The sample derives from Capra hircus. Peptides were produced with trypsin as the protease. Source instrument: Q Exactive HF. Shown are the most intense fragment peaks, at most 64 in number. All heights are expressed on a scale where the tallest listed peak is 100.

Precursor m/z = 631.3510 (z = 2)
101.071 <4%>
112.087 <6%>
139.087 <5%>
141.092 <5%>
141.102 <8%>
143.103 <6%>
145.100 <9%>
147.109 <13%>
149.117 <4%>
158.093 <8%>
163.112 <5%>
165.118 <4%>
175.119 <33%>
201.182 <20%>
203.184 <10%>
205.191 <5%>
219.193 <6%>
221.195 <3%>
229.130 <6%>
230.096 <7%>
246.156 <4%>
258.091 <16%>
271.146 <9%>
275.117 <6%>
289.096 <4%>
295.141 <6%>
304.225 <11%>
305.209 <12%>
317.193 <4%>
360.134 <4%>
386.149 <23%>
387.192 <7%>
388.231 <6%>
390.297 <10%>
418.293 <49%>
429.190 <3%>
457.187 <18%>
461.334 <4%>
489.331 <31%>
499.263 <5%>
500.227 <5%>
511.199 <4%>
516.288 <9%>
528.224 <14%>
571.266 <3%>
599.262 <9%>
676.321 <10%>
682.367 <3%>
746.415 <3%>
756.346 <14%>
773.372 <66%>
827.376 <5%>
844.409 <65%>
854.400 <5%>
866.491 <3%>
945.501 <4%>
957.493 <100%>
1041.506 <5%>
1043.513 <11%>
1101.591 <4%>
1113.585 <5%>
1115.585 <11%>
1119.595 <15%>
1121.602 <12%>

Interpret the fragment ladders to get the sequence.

The precursor is at m/z 631.3510, its charge is 2+, and its neutral mass is 1260.687 Da.

y ladder (C-terminus first), start = water + proton (19.018):
y1 175.119: +156.101 = R
y2 246.156: +71.037 = A
y3 317.193: +71.037 = A
y4 388.231: +71.038 = A
y5 516.288: +128.057 = Q
y6 676.321: +160.033 = C(+57.02)
y7 773.372: +97.051 = P
y8 844.409: +71.037 = A
How far from the last y ion to MH+? 417.29 = L/I with the terminal +304.21

b ladder from the N-terminus, baseline proton = 1.007:
b1 418.293: +417.286 = L/I with the terminal +304.21
b2 489.331: +71.038 = A
b4 746.415: +257.084 = a gap consistent with C(+57.02) + P, or E + Q
b6 945.501: +199.086 = a gap consistent with A + Q
Subtract the last b ion from the whole peptide (MH+, less water): 298.18 = an unresolved gap

The peptide that matches is [iTRAQ8plex]-LAPC[Carbamidomethyl]QAAAR, with a calculated mass of 1260.692 Da. The masses do not tell L from I, so that choice is not read from the ladders.

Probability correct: 0.99
Identified fragments:
m/z 175.119: y(1)
m/z 246.156: y(2)
m/z 317.193: y(3)
m/z 388.231: y(4)
m/z 516.288: y(5)
m/z 676.321: y(6)
m/z 773.372: y(7)
m/z 387.192: y(7)^2
m/z 844.409: y(8)
m/z 418.293: b(1)
m/z 489.331: b(2)
m/z 746.415: b(4)
m/z 945.501: b(6)
m/z 158.093: y(1)-17
m/z 229.130: y(2)-17
m/z 499.263: y(5)-17
m/z 756.346: y(7)-17
m/z 827.376: y(8)-17
m/z 390.297: a(1)
m/z 461.334: a(2)
m/z 230.096: int. PC[Carbamidomethyl]-28
m/z 258.091: int. PC[Carbamidomethyl]
m/z 289.096: int. C[Carbamidomethyl]Q
m/z 360.134: int. C[Carbamidomethyl]QA
m/z 386.149: int. PC[Carbamidomethyl]Q
m/z 457.187: int. APC[Carbamidomethyl]Q
m/z 528.224: int. PC[Carbamidomethyl]QAA
m/z 599.262: int. PC[Carbamidomethyl]QAAA
m/z 101.071: Q immonium
m/z 112.087: R-17 immonium